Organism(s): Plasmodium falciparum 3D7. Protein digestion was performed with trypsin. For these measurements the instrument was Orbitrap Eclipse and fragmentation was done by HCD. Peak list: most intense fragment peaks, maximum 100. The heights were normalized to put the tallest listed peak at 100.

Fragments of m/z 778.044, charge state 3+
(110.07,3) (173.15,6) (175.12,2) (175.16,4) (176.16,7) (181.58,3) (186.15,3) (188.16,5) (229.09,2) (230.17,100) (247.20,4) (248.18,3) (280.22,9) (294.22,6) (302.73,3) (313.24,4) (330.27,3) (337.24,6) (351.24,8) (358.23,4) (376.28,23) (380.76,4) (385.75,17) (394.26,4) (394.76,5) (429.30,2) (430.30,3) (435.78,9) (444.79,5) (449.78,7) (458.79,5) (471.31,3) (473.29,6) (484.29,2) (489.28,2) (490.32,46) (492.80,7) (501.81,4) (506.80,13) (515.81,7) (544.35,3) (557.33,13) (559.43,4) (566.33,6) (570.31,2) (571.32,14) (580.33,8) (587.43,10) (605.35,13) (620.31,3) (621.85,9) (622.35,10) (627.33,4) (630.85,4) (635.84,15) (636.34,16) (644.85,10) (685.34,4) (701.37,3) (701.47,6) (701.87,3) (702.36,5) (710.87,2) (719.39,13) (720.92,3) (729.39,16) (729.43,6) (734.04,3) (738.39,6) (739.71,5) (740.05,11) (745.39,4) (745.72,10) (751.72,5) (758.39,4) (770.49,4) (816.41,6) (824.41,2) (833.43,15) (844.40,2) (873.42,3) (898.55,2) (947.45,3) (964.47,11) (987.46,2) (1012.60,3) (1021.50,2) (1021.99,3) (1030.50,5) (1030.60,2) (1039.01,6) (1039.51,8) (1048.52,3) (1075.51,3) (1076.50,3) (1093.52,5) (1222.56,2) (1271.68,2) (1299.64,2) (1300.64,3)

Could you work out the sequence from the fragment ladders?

Neutral mass 2331.110 Da (precursor m/z 778.044, 3+).

y series, read from the C-terminus, starting from water plus a proton (19.018):
y1 376.28: +357.26 = K(+229.16)
y2 490.32: +114.04 = N
y3 605.35: +115.03 = D
y4 719.39: +114.04 = N
y5 833.43: +114.04 = N
y6 964.47: +131.04 = M
y7 1093.52: +129.05 = E
y8 1222.56: +129.04 = E
Between the last y ion and the whole peptide (MH+): 1109.56 = a stretch of undetermined residues

Reading from the N-terminal end, the b series starts at a proton (1.007):
b1 587.43: +586.42 = K(+229.16) with the terminal +229.16
b2 701.47: +114.04 = N

Between the cleavages of b 701.47 and y 1222.56, by the precursor mass: 409.09 = a stretch of undetermined residues

These steps get as far as [TMT6plex]-K[TMT6plex]N[409.09]EEMNNDNK[TMT6plex], leaving the gaps open.

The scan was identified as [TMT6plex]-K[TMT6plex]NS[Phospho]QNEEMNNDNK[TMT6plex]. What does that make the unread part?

The gap of 409.09 is S[Phospho]QN, calculated 409.100.
The peptide's calculated mass is 2331.113 Da.

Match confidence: 99%
Fragment matches: y1 (376.28), y2 (490.32), y3 (605.35), y4 (719.39), y5 (833.43), y6 (964.47), y7 (1093.52), y8 (1222.56), b1 (587.43), b1++ (294.22), b2 (701.47), b2++ (351.24), b6++ (620.31), y2-NH3 (473.29), y4-NH3 (702.36), y5-NH3 (816.41), y6-NH3 (947.45), y7-H2O (1075.51), b3-H3PO4 (770.49), b3-H3PO4++ (385.75), b4-H3PO4 (898.55), b4-H3PO4++ (449.78), b5-H3PO4 (1012.60), b5-H3PO4++ (506.80), b6-H3PO4++ (571.32), b7-H3PO4++ (635.84), b9-H3PO4++ (758.39), a1 (559.43), parent-H3PO4+++ (745.39), tag ion (230.17), b7-H3PO4++ isotope (636.34), parent-H3PO4+++ isotope (745.72), y7-H2O isotope (1076.50)